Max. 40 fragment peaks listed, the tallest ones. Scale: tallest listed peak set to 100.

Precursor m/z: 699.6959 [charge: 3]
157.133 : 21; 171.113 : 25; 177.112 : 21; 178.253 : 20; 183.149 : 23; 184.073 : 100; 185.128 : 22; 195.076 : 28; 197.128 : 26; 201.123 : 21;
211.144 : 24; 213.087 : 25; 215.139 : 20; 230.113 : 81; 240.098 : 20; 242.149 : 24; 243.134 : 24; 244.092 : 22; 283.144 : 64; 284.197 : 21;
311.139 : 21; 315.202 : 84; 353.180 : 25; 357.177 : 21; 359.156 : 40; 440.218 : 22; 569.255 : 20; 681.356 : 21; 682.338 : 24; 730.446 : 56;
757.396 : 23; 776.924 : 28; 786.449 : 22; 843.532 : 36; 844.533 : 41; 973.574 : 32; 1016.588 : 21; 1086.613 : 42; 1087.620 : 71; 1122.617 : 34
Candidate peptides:
#1 TQEWGLM[Oxidation]ILDEVHTIPAK - fairly confident
Modified residues: oxidation on M7
Calculated monoisotopic mass: 2096.0612 Da
Matched intensity: 24%
Backbone bonds with an ion: 5 of 17
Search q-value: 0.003
Protein: General transcription and DNA repair factor IIH helicase/translocase subunit XPB (ERCC3, P19447)
Taxon: Homo sapiens
Stretches of unproven order: T1-Q2, G5-I8, L9-I15, P16-K18
Assigned peaks: 201.123 [y2-NH3]; 213.087 [b2-NH3]; 230.113 [b2]; 315.202 [y3]; 359.156 [b3]; 776.924 [y14++]; 1122.617 [y10]

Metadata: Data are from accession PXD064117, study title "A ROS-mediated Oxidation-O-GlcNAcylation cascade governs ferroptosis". organism=Homo sapiens. Sample conditions: material: gel band of OGT protein; extract: SDS-PAGE in-gel trypsin digest. Cleaved with trypsin. Mass spectrometer: Orbitrap Fusion Lumos. Fragmentation method: HCD.